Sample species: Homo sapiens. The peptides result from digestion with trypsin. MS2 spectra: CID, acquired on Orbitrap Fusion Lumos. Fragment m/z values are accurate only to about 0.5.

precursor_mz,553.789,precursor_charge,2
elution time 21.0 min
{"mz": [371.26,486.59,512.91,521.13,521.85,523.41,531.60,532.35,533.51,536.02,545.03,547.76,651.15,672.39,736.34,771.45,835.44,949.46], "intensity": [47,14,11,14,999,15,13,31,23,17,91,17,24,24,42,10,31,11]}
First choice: (tmt)-EM(ox)TEVPR
ID confidence: good
Elemental formula: C43[13C]4H80N11[15N]O16S | Theoretical neutral mass: 1105.5641 Da | Matched intensity: 15% | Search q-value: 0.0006 | From protein: Activating signal cointegrator 1 complex subunit 3 (ASCC3, Q8N3C0) | Protein's organism: Homo sapiens | Measured neutral mass: 1105.563 Da
What each peak is: y(3) at 371.26, p-H2O++ at 545.03, b(4) at 736.34, b(5) at 835.44